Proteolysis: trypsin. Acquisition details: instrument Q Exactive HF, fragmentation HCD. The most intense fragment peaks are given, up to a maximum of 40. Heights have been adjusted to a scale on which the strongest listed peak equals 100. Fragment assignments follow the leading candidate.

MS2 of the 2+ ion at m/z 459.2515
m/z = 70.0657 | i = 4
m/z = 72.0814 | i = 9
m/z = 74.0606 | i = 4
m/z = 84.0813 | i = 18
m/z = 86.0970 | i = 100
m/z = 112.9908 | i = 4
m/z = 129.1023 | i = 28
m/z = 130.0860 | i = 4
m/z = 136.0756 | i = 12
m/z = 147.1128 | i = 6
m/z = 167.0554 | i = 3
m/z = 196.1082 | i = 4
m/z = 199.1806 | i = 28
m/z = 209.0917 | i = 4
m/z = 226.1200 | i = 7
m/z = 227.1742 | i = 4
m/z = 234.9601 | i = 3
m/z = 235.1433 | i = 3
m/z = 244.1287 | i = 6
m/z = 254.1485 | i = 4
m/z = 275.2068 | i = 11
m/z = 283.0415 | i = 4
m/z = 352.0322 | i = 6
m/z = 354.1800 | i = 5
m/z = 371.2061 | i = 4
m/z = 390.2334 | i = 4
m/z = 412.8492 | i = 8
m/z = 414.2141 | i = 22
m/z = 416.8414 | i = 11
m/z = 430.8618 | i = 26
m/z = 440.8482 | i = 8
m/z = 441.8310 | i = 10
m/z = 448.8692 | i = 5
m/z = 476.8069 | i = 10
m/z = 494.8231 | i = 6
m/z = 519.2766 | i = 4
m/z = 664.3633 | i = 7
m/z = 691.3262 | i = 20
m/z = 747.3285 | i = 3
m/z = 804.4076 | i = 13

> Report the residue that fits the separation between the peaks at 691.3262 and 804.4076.
Here the gap is 113.0814, a match for leucine or isoleucine (L/I) with its residue mass of 113.0841.

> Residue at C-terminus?
Residue: lysine (K).

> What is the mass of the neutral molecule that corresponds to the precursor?
By the relation M = (m/z − 1.00728) × 2, M is 916.488 Da.

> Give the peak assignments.
- y1, 147.1128
- y2, 275.2068
- y3, 390.2334
- y4, 519.2766
- y6, 691.3262
- y7, 804.4076
- b2, 227.1742
- y1-H2O, 129.1023
- y1-NH3, 130.0860
- a2, 199.1806
- internal-DK, 244.1287
- imm. K-NH3, 84.0813
- imm. L/I, 86.0970

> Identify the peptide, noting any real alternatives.
ILGDEDKK (99%)

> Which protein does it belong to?
DNA/RNA-binding protein ALBA1 (ALBA1, Q8IAX8), residues 31 to 38.

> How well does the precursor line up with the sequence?
The theoretical value, m/z 459.2506, yields a relative error of +2.1 ppm.

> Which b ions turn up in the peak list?
b2.

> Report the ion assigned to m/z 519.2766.
Peak m/z 519.2766 -> y4: the last 4 residues (EDKK), charge 1+.